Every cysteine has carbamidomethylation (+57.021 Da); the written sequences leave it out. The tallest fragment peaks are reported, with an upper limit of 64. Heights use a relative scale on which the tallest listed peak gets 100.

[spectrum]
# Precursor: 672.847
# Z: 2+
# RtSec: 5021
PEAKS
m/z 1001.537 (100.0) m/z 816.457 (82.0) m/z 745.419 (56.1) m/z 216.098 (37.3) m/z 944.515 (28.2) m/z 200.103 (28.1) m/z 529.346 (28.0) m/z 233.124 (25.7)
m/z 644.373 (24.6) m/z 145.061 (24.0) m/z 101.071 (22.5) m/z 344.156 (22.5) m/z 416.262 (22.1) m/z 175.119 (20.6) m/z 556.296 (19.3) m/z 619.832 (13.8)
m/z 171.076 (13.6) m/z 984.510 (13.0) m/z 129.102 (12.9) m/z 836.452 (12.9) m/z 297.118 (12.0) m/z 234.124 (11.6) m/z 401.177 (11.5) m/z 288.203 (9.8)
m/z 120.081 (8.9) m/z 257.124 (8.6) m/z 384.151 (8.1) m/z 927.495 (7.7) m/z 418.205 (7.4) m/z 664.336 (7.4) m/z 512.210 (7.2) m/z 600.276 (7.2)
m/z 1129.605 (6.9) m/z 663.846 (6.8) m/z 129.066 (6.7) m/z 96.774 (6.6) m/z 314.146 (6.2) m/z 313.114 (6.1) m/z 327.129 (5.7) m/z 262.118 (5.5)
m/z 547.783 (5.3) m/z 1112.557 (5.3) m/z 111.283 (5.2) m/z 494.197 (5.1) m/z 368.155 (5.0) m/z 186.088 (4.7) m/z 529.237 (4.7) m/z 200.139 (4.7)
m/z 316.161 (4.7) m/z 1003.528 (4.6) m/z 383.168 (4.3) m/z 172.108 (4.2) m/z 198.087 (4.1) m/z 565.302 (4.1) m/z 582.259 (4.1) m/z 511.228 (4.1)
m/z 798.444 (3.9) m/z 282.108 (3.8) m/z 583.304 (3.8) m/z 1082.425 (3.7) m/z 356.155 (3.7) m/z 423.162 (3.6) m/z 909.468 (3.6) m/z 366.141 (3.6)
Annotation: 175.119 y1 +R; 288.203 y2 +I; 416.262 y3 +Q; 529.346 y4 +I; 644.373 y5 +D; 745.419 y6 +T; 816.457 y7 +A; 944.515 y8 +Q; 1001.537 y9 +G; 1129.605 y10 +Q; 565.302 y10²⁺; 145.061 b2 +SG; 216.098 b3 +A; 344.156 b4 +Q; 401.177 b5 +G; 529.237 b6 +Q; 600.276 b7 +A; 798.444 y7-H2O; 927.495 y8-NH3; 984.510 y9-NH3; 556.296 y10-H2O²⁺; 198.087 b3-H2O; 327.129 b4-NH3; 383.168 b5-H2O; 384.151 b5-NH3; 511.228 b6-H2O; 512.210 b6-NH3; 582.259 b7-H2O; 316.161 a4; 663.846 precursor-H2O²⁺; 664.336 precursor-NH3²⁺; 129.066 internal-GA; 172.108 internal-AQ-CO; 186.088 internal-QG; 200.103 internal-AQ; 257.124 internal-GAQ; 314.146 internal-QGQ; 101.071 immonium Q
Proposed peptide: SGAQGQATDIQIR (prob. 99%)
PTMs: none; Chemical formula: C54H93N19O21; Calculated monoisotopic mass: 1343.6793 Da; Backbone bonds with an ion: 11 of 12; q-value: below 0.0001

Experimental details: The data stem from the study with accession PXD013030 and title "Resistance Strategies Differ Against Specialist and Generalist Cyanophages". The sample: organism: Synechococcus; treatment: cyanophage infection. Proteins were cut into peptides with trypsin. Instrument used: Q Exactive. Fragmentation used: HCD.